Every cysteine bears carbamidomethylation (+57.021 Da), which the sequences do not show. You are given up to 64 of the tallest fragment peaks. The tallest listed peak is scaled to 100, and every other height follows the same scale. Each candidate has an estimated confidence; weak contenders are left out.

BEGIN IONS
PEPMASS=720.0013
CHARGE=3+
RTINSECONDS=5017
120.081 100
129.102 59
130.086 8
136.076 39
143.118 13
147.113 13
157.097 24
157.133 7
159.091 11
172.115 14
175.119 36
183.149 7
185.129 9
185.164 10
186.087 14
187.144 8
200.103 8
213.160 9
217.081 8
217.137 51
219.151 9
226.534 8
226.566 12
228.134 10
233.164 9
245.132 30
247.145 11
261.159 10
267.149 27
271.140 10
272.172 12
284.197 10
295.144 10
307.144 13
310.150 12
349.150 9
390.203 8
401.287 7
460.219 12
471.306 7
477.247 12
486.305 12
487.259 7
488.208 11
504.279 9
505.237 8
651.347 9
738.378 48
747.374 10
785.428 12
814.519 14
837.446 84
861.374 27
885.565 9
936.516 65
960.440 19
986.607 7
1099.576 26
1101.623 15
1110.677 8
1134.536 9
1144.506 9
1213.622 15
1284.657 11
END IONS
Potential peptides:
1. MIVFMTDWGNSHYVGICK: probable, 90%
Modified residues: only the fixed ones | Formula: C97H144N24O26S3 | Precursor mass error: -1.2 ppm | Intensity explained: 34% | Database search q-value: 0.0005 | Protein match: Adenosyl-chloride synthase (Ferpe_0318, H9UAB6) | Residues: 1-18 | Organism: Fervidobacterium pennivorans
Annotated peaks: {"147.113": "y1", "307.144": "y2", "477.247": "y4", "1134.536": "y10", "245.132": "b2", "129.102": "y1-H2O", "130.086": "y1-NH3", "460.219": "y4-NH3", "861.374": "b15-NH3 2+", "217.137": "a2", "120.081": "immonium F", "136.076": "immonium Y", "159.091": "immonium W"}
Probable co-eluting peptide: GVANYVVSFTLDR, charge 2, m/z 720.88; its peaks: b2 157.097, y1 175.119, b3 228.134, y4 504.279, b5 505.237, y5 651.347, y6 738.378, y7 837.446, y8 936.516, y9 1099.576, y10 1213.622, y11 1284.657

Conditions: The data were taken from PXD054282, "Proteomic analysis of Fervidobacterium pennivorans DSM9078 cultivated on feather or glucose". Source species: Fervidobacterium pennivorans DSM 9078. Experimental condition: strain: DSM 9078; genome: CP003260. The protease used was trypsin. The experiment used Orbitrap Exploris 480 as its mass spectrometer.